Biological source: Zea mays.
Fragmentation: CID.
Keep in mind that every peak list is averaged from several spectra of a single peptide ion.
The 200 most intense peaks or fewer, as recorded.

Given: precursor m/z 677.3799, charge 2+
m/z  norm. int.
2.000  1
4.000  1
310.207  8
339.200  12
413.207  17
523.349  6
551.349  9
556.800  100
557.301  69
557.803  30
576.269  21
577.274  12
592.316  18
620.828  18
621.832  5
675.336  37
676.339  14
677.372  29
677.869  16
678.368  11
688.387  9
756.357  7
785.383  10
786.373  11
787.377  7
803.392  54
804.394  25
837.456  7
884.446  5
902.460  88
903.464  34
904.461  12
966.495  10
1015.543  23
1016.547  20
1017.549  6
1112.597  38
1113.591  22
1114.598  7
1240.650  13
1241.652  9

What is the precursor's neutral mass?
(m/z − 1.00728) × 2 = 1352.745 Da.

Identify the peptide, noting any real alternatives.
IGAPIVQVYHEK (confidence 99%)

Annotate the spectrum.
| m/z | ion |
|---|---|
| 413.207 | y3 |
| 576.269 | y4 |
| 675.336 | y5 |
| 803.392 | y6 |
| 902.460 | y7 |
| 1015.543 | y8 |
| 1112.597 | y9 |
| 556.800 | y9++ |
| 592.316 | y10++ |
| 1240.650 | y11 |
| 620.828 | y11++ |
| 339.200 | b4 |
| 551.349 | b6 |
| 785.383 | y6-H2O |
| 786.373 | y6-NH3 |
| 884.446 | y7-H2O |
| 523.349 | a6 |
| 677.372 | precursor++ |
| 310.207 | internal PIV |
| 557.301 | y9++ iso1 |
| 557.803 | y9++ iso2 |
| 577.274 | y4 iso1 |
| 676.339 | y5 iso1 |
| 677.869 | precursor++ iso1 |
| 678.368 | precursor++ iso2 |
| 787.377 | y6-NH3 iso1 |
| 804.394 | y6 iso1 |
| 903.464 | y7 iso1 |
| 904.461 | y7 iso2 |
| 1016.547 | y8 iso1 |
| 1017.549 | y8 iso2 |
| 1113.591 | y9 iso1 |
| 1114.598 | y9 iso2 |
| 1241.652 | y11 iso1 |

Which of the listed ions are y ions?
y3, y4, y5, y6, y7, y8, y9, y10 and y11.